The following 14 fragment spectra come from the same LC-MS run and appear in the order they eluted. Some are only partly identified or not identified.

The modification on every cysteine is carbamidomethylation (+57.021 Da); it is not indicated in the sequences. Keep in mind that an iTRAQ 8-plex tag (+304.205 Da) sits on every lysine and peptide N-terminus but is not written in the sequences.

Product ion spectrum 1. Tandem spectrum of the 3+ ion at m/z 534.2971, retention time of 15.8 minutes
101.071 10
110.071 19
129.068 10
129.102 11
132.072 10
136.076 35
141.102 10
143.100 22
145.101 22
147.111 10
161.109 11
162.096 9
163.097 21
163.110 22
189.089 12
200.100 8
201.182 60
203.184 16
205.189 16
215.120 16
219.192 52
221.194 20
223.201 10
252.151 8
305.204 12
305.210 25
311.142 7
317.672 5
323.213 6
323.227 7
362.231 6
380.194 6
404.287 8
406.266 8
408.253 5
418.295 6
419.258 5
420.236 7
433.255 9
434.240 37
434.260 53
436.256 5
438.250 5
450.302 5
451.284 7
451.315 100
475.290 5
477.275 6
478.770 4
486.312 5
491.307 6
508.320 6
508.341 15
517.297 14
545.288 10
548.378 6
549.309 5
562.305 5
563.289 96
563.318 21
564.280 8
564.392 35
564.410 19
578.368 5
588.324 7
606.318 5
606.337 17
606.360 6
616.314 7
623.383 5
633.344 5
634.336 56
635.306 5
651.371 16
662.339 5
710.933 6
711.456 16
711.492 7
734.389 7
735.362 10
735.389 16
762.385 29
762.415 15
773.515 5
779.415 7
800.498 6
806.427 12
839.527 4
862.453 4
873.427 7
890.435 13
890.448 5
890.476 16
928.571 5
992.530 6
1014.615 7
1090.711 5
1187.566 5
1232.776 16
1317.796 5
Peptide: EEAQQFLK
Estimated confidence: 0.99
Monoisotopic mass: 1599.9082 Da; Precursor error: -24.2 ppm; Organism: Arachis hypogaea
Annotation:
m/z 101.071: Q immonium
m/z 305.210: whole tag
m/z 406.266: a1
m/z 434.260: b1
m/z 451.315: y1
m/z 545.288: b2-H2O
m/z 563.289: b2
m/z 564.410: y2
m/z 606.337: a3
m/z 616.314: b3-H2O
m/z 634.336: b3
m/z 762.385: b4
m/z 839.527: y4
m/z 862.453: a5
m/z 873.427: b5-NH3
m/z 890.448: b5

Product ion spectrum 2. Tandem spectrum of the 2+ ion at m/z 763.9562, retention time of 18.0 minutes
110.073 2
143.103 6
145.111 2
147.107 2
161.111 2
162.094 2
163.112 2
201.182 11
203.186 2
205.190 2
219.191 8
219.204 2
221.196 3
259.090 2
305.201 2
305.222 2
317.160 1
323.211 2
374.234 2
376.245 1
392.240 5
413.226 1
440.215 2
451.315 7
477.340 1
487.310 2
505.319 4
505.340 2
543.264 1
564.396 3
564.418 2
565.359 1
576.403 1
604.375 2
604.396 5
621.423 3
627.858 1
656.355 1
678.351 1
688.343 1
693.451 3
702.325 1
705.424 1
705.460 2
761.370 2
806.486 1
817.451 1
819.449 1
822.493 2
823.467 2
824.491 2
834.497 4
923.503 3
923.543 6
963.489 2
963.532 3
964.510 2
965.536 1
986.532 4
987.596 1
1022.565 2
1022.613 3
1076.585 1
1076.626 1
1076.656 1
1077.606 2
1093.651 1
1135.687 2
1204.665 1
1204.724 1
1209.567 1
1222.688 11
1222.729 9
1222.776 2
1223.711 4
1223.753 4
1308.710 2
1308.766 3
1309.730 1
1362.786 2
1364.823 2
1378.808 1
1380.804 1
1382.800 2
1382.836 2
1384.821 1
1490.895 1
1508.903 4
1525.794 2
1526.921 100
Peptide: SLVTEELK
Estimated confidence: 0.80
Competing matches: SLVTEEIK [0.20]
Leucine and isoleucine cannot be told apart here.
Annotation (first sequence):
m/z 392.240: b1
m/z 451.315: y1
m/z 477.340: a2
m/z 487.310: b2-H2O
m/z 505.319: b2
m/z 564.396: y2
m/z 576.403: a3
m/z 604.396: b3
m/z 693.451: y3
m/z 822.493: y4
m/z 834.497: b5
m/z 923.543: y5
m/z 963.532: b6
m/z 1022.613: y6
m/z 1076.626: b7
m/z 1135.687: y7
m/z 1526.921: prec

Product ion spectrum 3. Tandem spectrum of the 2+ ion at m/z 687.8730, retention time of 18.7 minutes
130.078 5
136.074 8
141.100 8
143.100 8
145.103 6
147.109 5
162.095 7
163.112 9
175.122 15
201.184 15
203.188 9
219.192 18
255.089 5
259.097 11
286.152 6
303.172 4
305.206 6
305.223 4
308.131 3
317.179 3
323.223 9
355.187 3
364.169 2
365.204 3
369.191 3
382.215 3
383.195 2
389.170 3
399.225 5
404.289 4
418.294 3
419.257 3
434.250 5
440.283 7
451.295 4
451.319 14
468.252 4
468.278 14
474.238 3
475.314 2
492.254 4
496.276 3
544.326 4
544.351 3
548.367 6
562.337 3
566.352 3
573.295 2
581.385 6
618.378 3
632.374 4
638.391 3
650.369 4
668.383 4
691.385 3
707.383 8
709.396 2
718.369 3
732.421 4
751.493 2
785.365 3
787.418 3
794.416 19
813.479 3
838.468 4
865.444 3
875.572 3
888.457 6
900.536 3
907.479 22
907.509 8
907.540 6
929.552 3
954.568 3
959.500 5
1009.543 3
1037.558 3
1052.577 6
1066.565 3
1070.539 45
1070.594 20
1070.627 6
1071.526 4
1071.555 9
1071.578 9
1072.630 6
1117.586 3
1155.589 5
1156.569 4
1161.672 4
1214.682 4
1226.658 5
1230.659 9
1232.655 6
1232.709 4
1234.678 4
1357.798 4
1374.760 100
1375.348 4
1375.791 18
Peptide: YISYGALQR
Estimated confidence: 0.90
Monoisotopic mass: 1373.7610 Da; Precursor error: -21.5 ppm; Organism: Arachis hypogaea
Annotation:
m/z 136.074: Y immonium
m/z 175.122: y1
m/z 286.152: y2-NH3
m/z 303.172: y2
m/z 440.283: a1
m/z 468.278: b1
m/z 544.326: y5
m/z 650.369: b3-H2O
m/z 668.383: b3
m/z 707.383: y6
m/z 794.416: y7
m/z 907.509: y8
m/z 959.500: b6

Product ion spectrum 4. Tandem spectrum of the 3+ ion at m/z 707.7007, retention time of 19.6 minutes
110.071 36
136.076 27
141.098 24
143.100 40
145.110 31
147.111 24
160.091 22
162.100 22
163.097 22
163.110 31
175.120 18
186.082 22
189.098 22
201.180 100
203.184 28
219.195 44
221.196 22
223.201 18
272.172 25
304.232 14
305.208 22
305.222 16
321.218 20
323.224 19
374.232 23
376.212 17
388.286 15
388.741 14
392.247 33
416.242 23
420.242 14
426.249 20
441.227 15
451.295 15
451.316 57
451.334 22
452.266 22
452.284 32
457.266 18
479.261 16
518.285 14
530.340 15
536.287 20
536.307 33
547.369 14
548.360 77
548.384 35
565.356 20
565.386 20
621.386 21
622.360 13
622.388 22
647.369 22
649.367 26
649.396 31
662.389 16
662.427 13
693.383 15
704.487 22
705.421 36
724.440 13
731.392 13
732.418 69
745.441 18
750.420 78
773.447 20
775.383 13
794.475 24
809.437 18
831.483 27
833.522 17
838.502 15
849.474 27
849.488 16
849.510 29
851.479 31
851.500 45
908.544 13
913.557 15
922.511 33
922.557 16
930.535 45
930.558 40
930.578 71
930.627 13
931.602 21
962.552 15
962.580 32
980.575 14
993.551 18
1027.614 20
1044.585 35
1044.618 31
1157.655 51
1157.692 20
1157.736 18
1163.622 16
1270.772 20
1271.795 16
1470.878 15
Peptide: FIGTAGAASTMM(ox)NPK
Estimated confidence: 0.75
Competing matches: FIGTAGAASTM(ox)MNPK [0.10]
Positional isomers that this scan does not fully resolve.
Annotation (first sequence):
m/z 451.316: y1
m/z 452.284: b1
m/z 548.360: y2
m/z 565.356: b2
m/z 622.388: b3
m/z 705.421: b4-H2O
m/z 794.475: b5
m/z 809.437: y4
m/z 851.500: b6
m/z 922.511: b7
m/z 993.551: b8
m/z 1163.622: b10-H2O

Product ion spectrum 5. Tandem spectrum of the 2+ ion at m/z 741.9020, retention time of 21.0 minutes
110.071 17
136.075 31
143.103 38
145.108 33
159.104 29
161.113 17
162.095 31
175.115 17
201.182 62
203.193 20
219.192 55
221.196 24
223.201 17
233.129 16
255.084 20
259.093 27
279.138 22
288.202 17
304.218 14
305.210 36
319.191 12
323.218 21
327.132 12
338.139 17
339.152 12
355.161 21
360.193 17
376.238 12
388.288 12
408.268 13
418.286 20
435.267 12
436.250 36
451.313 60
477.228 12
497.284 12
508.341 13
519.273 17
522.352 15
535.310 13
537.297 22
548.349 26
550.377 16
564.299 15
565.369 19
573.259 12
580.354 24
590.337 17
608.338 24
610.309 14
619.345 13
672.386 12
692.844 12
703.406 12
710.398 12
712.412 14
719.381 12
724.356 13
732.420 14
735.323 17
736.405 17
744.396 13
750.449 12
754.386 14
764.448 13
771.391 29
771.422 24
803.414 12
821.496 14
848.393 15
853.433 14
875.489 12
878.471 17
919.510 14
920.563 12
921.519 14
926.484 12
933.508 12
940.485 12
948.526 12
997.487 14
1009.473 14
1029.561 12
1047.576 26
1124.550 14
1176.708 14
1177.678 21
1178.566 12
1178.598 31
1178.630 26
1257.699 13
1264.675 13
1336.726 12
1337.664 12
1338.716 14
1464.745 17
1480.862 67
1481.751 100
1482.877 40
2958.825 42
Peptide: MTAYFNK
Estimated confidence: 0.99
Monoisotopic mass: 1481.8162 Da; Precursor error: -18.0 ppm
Annotation:
m/z 136.075: Y immonium
m/z 305.210: whole tag
m/z 436.250: b1
m/z 451.313: y1
m/z 537.297: b2
m/z 565.369: y2
m/z 580.354: a3
m/z 590.337: b3-H2O
m/z 608.338: b3
m/z 712.412: y3
m/z 771.391: b4
m/z 875.489: y4
m/z 1029.561: y6-H2O
m/z 1047.576: y6

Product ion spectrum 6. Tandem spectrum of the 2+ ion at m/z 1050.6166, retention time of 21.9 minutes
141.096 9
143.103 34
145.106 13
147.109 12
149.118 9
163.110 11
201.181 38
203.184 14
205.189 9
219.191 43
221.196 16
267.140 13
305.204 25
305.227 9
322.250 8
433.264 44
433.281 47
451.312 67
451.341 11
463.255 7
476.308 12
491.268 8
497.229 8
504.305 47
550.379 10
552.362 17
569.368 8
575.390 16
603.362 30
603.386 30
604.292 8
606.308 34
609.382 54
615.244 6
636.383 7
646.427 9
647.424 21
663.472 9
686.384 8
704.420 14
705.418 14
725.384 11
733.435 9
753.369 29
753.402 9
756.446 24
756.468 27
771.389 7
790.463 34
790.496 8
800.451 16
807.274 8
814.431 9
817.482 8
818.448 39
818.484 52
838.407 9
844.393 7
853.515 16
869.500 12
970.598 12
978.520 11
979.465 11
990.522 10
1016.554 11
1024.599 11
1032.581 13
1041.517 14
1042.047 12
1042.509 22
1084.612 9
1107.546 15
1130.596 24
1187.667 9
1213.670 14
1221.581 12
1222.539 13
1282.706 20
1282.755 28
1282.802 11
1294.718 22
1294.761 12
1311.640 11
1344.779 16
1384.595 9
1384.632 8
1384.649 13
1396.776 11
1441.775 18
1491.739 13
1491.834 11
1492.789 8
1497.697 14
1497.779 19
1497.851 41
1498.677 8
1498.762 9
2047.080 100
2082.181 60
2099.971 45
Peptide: QAVTNPTNTLFGTK
Estimated confidence: 0.99
Monoisotopic mass: 2099.1836 Da; Precursor error: +16.7 ppm
Annotation:
m/z 433.264: b1
m/z 451.312: y1
m/z 476.308: a2
m/z 504.305: b2
m/z 552.362: y2
m/z 575.390: a3
m/z 603.386: b3
m/z 609.382: y3
m/z 704.420: b4
m/z 756.446: y4
m/z 790.463: a5
m/z 800.451: b5-H2O
m/z 818.448: b5
m/z 970.598: y6
m/z 1016.554: b7
m/z 1084.612: y7
m/z 1130.596: b8
m/z 1213.670: b9-H2O
m/z 1282.755: y9
m/z 1396.776: y10
m/z 1491.834: b11
m/z 1497.851: y11

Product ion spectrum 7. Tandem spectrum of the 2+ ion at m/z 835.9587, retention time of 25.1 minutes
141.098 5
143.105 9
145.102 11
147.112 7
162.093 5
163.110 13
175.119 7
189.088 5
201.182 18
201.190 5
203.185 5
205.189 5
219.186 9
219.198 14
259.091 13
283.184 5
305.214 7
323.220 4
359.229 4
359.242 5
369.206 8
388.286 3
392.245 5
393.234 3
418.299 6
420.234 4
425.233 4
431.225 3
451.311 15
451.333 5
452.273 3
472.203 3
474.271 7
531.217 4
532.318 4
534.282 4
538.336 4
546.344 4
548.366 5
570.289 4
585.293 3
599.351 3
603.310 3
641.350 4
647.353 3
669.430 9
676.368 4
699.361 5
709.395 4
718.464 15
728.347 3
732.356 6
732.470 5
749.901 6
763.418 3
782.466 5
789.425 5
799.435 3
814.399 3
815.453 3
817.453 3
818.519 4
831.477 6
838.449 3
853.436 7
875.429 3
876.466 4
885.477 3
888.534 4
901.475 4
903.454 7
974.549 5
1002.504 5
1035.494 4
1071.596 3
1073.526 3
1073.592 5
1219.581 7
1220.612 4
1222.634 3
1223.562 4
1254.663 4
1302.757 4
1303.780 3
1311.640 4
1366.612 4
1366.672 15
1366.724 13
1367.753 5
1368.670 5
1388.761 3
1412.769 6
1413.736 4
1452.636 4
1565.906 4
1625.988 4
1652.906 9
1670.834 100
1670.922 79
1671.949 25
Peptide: SSGYGFVAFK
Estimated confidence: 0.90
Monoisotopic mass: 1669.9289 Da; Precursor error: -15.6 ppm
Annotation:
m/z 305.214: whole tag
m/z 392.245: b1
m/z 451.311: y1
m/z 669.430: y3
m/z 699.361: b4
m/z 903.454: b6
m/z 1002.504: b7
m/z 1220.612: b9

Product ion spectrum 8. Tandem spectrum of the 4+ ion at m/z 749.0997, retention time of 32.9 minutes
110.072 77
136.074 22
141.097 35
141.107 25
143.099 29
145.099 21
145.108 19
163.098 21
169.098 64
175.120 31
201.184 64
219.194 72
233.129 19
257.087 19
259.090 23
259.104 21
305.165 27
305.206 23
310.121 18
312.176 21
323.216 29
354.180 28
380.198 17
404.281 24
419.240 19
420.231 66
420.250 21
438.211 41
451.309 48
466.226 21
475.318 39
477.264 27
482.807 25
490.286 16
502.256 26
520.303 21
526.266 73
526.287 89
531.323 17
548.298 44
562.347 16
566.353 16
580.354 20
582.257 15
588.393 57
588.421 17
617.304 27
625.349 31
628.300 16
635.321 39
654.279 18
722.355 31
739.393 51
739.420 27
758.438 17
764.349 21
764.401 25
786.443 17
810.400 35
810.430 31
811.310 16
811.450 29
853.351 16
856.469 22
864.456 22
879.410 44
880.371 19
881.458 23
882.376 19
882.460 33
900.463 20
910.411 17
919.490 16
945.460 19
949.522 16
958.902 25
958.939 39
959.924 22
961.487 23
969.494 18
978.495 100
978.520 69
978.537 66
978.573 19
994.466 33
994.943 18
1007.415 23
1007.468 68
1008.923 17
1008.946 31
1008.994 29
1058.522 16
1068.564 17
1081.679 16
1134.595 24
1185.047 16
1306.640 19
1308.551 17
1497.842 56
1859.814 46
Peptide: DGASEDQVSDLEHGDGVPAANVGFFR
Estimated confidence: 0.99
Monoisotopic mass: 2992.4106 Da; Precursor error: -13.6 ppm
Annotation:
m/z 110.072: H immonium
m/z 175.120: y1
m/z 305.165: y2-NH3
m/z 354.180: int(PAAN)
m/z 477.264: b2
m/z 520.303: a3
m/z 526.287: y4
m/z 548.298: b3
m/z 625.349: y5
m/z 635.321: b4
m/z 722.355: y14++
m/z 739.393: y6
m/z 810.430: y7
m/z 879.410: b6
m/z 881.458: y8
m/z 958.939: b16++
m/z 961.487: y9-NH3
m/z 978.520: y9
m/z 1007.468: b7
m/z 1134.595: y11
m/z 1185.047: b21++
m/z 1306.640: y13
m/z 1859.814: b15

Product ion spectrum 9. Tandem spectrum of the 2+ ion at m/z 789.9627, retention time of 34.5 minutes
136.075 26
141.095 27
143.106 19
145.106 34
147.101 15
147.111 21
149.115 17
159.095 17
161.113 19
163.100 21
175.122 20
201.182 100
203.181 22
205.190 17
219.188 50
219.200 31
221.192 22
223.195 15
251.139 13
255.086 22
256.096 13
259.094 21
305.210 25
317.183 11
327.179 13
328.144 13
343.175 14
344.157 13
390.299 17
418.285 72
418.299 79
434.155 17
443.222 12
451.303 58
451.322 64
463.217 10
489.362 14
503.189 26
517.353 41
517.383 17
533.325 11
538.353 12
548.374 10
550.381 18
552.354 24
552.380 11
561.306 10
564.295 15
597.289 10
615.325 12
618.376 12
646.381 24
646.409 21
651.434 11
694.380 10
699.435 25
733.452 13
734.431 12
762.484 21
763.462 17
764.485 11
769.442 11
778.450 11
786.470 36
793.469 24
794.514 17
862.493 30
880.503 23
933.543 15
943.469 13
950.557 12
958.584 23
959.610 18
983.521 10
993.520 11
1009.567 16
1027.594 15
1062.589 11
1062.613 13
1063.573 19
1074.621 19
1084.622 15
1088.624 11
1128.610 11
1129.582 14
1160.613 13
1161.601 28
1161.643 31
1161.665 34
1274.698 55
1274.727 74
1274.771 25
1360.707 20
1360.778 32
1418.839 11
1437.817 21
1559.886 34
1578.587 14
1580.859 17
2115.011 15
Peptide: LVEFTFSK
Estimated confidence: 0.99
Monoisotopic mass: 1577.9279 Da; Precursor error: -10.8 ppm; Organism: Arachis hypogaea
Annotation:
m/z 390.299: a1
m/z 418.299: b1
m/z 451.322: y1
m/z 489.362: a2
m/z 538.353: y2
m/z 646.409: b3
m/z 769.442: y4-NH3
m/z 786.470: y4
m/z 793.469: b4
m/z 933.543: y5
m/z 1062.589: y6
m/z 1128.610: b7
m/z 1161.643: y7

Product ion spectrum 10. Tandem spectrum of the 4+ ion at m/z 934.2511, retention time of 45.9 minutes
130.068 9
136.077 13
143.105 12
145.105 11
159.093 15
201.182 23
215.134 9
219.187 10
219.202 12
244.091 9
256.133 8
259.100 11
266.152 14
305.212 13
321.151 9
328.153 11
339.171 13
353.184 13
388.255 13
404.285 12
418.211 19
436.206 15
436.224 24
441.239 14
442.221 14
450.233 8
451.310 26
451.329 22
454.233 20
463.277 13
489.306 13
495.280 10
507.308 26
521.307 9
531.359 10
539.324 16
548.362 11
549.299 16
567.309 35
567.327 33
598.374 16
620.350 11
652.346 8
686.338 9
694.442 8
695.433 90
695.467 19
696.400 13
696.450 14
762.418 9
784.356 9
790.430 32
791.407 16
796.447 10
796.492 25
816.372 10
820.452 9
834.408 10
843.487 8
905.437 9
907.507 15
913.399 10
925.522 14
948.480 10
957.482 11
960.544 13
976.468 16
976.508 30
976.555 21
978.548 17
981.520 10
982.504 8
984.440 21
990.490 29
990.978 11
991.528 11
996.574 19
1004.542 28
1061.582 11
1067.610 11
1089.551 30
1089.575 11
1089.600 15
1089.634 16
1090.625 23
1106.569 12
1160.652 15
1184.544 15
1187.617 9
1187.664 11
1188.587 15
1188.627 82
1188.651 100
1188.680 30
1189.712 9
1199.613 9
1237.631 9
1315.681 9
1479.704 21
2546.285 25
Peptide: TTPGEWLVPPASTLPPGSVTMNEAAETPFK
Estimated confidence: 0.90
Monoisotopic mass: 3732.9534 Da; Precursor error: +5.9 ppm; Organism: Arachis hypogaea
Annotation:
m/z 159.093: W immonium
m/z 266.152: int(PPA)
m/z 305.212: whole tag
m/z 328.153: int(ETP)
m/z 353.184: int(PPAS)
m/z 451.310: y1
m/z 454.233: int(PPAST)
m/z 463.277: y5++
m/z 489.306: b2-H2O
m/z 507.308: b2
m/z 695.433: y3
m/z 790.430: b5
m/z 796.492: y4
m/z 907.507: y5-H2O
m/z 925.522: y5
m/z 976.508: b6
m/z 978.548: y6-H2O
m/z 981.520: y16-H2O++
m/z 990.490: y16++
m/z 996.574: y6
m/z 1067.610: y7
m/z 1089.600: b7
m/z 1188.651: b8
m/z 2546.285: y22

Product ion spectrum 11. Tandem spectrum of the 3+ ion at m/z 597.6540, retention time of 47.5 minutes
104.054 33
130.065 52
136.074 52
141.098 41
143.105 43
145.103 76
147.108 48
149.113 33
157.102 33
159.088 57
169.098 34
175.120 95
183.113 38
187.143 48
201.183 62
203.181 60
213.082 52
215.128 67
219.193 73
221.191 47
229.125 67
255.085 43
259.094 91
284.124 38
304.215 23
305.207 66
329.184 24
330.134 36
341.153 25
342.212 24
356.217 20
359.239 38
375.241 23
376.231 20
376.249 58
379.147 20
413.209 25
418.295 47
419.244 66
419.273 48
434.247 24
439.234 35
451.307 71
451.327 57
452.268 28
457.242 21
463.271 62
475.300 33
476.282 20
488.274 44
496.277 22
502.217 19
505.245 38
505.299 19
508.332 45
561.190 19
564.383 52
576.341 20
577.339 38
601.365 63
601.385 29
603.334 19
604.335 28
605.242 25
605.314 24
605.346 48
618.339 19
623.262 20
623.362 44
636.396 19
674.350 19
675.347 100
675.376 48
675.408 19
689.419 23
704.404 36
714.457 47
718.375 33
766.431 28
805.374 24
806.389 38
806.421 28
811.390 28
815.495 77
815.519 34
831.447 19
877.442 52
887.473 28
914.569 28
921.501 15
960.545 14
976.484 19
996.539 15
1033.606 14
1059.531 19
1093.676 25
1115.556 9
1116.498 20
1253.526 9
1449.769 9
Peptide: ASPDMAVTLLEIAR
Estimated confidence: 0.99
Monoisotopic mass: 1789.9915 Da; Precursor error: -28.6 ppm
Annotation:
m/z 104.054: M immonium
m/z 175.120: y1
m/z 229.125: y2-NH3
m/z 342.212: y3-NH3
m/z 359.239: y3
m/z 376.249: b1
m/z 488.274: y4
m/z 601.365: y5
m/z 714.457: y6
m/z 806.389: b5
m/z 815.495: y7
m/z 877.442: b6
m/z 914.569: y8
m/z 1059.531: b8-H2O

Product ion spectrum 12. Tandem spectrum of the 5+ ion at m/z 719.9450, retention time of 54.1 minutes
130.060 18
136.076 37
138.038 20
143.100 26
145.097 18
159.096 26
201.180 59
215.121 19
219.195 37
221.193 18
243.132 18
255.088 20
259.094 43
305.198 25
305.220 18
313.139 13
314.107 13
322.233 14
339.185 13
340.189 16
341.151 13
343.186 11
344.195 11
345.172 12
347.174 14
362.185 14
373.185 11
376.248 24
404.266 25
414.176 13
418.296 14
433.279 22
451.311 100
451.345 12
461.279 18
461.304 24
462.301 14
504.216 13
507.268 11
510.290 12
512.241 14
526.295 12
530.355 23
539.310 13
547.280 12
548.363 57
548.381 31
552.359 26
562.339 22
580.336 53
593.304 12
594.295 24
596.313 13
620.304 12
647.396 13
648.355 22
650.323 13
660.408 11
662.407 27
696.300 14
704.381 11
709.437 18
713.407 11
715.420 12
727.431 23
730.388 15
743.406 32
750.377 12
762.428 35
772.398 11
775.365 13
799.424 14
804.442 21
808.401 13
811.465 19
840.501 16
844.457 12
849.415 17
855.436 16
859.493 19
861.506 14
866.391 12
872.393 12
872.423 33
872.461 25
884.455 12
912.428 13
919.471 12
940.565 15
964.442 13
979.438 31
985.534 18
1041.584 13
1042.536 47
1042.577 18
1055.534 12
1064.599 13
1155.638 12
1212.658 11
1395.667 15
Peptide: AGFYEIGIGAGLESMSTNAMGWDGDVNPK
Estimated confidence: 0.90
Monoisotopic mass: 3594.7584 Da; Precursor error: -19.4 ppm
Annotation:
m/z 136.076: Y immonium
m/z 376.248: b1
m/z 433.279: b2
m/z 451.311: y1
m/z 548.363: y2
m/z 562.339: b3-H2O
m/z 580.336: b3
m/z 662.407: y3
m/z 743.406: b4
m/z 859.493: y5-NH3
m/z 872.461: b5
m/z 985.534: b6
m/z 1042.536: b7
m/z 1155.638: b8
m/z 1212.658: b9

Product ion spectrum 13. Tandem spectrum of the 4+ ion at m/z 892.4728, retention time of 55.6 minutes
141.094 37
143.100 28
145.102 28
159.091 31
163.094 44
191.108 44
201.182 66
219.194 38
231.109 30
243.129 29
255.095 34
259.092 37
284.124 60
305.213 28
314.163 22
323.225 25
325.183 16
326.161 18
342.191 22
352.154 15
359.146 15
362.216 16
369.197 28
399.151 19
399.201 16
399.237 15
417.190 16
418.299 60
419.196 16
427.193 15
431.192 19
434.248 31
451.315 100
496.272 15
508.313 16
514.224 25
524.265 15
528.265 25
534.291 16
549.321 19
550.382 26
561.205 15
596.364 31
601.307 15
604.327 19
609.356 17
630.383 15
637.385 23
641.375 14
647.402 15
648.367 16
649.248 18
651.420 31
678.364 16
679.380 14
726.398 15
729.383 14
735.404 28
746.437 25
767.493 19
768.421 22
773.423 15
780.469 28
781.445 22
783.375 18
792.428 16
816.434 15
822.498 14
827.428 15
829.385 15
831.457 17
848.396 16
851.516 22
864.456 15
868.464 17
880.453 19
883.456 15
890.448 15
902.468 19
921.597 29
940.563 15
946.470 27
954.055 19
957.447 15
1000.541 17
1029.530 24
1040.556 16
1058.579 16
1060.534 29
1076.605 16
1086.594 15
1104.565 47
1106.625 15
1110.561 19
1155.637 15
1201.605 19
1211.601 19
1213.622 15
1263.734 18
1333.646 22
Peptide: LMEGPNTGPINLGNPGEFTMVELAETVK
Estimated confidence: 0.90
Monoisotopic mass: 3565.8622 Da; Precursor error: -0.0 ppm
Annotation:
m/z 305.213: whole tag
m/z 418.299: b1
m/z 451.315: y1
m/z 550.382: y2
m/z 735.404: b4
m/z 780.469: y4
m/z 851.516: y5
m/z 1029.530: b7-H2O
m/z 1076.605: y7-NH3
m/z 1104.565: b8
m/z 1201.605: b9

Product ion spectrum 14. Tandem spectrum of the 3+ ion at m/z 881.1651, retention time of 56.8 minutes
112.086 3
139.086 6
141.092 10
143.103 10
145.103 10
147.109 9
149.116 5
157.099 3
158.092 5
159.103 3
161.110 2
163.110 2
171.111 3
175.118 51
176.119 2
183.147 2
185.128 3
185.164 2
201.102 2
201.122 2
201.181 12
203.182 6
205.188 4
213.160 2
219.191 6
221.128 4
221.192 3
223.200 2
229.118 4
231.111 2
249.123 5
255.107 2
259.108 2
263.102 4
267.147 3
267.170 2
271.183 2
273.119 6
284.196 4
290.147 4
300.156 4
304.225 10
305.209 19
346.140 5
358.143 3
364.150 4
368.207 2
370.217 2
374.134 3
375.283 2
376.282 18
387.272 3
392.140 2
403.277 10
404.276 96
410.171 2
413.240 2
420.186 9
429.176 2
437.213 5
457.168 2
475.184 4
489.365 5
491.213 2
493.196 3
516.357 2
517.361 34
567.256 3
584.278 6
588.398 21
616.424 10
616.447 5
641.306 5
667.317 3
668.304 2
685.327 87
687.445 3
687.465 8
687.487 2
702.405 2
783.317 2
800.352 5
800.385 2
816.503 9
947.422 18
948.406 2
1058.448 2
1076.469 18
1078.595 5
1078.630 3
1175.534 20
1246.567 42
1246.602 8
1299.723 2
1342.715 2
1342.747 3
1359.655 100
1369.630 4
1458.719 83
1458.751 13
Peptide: VLVPIADGTEPMEAVITVDVLR
Estimated confidence: 0.90
Monoisotopic mass: 2640.4715 Da; Precursor error: +0.7 ppm
Annotation:
m/z 112.086: R-NH3 immonium
m/z 158.092: y1-NH3
m/z 175.118: y1
m/z 284.196: int(AVI)
m/z 305.209: whole tag
m/z 376.282: a1
m/z 387.272: y3
m/z 404.276: b1
m/z 429.176: int(PMEA)
m/z 489.365: a2
m/z 517.361: b2
m/z 616.424: b3
m/z 702.405: y6
m/z 1299.723: b10
m/z 1342.747: y12
Probably co-isolated: VIAVEFDTFFDR [z=2] - y3 437.213, y4 584.278, b3 588.398, y5 685.327, b4 687.465, y6 800.352, b5 816.503, y7 947.422, b7 1078.595, y10 1246.567

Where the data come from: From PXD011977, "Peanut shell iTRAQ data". organism=Arachis hypogaea. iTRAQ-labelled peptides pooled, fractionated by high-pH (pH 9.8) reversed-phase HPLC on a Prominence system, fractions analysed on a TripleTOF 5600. Sample conditions: run type: fraction series; material: shell; extract: high-pH reversed-phase peptide fraction; itraq channels: mixed treatment conditions. enzyme=trypsin. Data were collected on TripleTOF 5600.